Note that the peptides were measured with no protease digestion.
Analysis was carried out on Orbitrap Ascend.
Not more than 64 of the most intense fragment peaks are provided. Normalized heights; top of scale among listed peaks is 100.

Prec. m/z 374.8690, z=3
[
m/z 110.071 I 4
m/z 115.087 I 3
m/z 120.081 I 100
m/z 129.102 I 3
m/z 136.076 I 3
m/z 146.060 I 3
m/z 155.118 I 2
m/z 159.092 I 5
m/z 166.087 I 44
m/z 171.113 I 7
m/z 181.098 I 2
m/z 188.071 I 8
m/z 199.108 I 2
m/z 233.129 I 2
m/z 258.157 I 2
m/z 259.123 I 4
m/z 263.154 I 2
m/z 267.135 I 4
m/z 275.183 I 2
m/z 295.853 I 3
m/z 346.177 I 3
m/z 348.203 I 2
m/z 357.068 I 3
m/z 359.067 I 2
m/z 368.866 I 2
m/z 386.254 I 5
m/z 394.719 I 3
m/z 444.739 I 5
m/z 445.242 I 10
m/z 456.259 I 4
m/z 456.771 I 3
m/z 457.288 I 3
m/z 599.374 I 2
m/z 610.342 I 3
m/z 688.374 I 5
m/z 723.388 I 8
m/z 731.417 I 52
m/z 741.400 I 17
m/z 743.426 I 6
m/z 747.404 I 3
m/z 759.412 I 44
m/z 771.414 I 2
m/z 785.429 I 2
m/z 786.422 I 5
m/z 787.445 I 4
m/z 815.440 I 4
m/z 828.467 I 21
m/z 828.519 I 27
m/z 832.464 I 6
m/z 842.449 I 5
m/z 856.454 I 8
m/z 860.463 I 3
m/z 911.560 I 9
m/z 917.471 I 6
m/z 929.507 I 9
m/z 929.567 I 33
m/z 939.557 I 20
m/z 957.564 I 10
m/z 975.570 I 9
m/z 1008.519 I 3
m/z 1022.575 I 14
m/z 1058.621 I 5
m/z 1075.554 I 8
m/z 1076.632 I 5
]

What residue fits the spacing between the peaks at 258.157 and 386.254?
Measured gap 128.097 versus residue mass 128.095: a match to lysine (K).

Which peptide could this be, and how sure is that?
RTKSTGGAPTF (almost certain)

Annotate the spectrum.
imm. F at 120.081, a8 at 731.417, b8 at 759.412, y1 at 166.087, a9 at 828.467, b8-H2O at 741.400, b9 at 856.454, b3 at 386.254, b7 at 688.374, b4-NH3 at 456.259, y2 at 267.135, y3-H2O at 346.177, b2 at 258.157, prec-H2O^3 at 368.866

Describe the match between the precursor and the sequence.
The m/z should be 374.8683 in theory, so the error is +2.0 ppm.